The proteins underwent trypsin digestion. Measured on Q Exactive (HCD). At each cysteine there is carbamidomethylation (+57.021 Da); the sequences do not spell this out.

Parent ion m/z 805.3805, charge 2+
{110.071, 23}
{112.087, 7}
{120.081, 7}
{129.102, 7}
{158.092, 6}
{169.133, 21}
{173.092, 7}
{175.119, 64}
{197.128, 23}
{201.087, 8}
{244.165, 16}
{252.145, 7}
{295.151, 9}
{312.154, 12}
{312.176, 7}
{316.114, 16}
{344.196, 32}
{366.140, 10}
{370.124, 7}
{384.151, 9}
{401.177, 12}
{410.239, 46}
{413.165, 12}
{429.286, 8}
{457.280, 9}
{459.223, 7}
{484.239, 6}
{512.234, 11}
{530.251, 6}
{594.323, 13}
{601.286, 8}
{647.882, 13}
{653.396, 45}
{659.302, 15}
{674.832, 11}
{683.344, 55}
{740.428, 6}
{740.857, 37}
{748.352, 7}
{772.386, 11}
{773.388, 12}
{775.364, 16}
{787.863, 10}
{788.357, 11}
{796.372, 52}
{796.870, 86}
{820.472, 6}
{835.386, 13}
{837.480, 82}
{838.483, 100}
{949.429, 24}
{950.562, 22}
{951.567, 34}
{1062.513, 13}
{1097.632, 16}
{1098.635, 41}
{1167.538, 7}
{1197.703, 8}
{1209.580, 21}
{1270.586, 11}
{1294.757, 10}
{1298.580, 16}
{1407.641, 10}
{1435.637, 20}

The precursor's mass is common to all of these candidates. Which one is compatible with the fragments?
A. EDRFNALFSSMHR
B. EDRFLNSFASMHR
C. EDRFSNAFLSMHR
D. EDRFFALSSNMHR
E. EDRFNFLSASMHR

Answer: B
The matched b and y ions number 11 for A, 16 for B, 11 for C, 10 for D and 12 for E.

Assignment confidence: almost certain
Assigned peaks:
immonium H: 110.07
immonium R-NH3: 112.09
immonium F: 120.08
y1-NH3: 158.09
y1: 175.12
y2-NH3: 295.15
y2: 312.18
b3-NH3: 384.15
b3: 401.18
y4-H2O: 512.23
y4: 530.25
y5: 601.29
y11-NH3^2: 674.83
y11^2: 683.34
y12^2: 740.86
y6: 748.35
b6: 775.36
parent-H2O^2: 796.37
parent-NH3^2: 796.87
y7: 835.39
y8: 949.43
y9: 1062.51
b10: 1167.54
y10: 1209.58
a11: 1270.59
b11: 1298.58
a12: 1407.64
b12: 1435.64
Probable co-eluting peptide: AEDPVFLPSPPSKPK [z=2] - b2 201.09, y2 244.17, b3 316.11, b4 413.17, y6 653.40, b6 659.30, y7 740.43, b7 772.39, y8 837.48, y9 950.56, y10 1097.63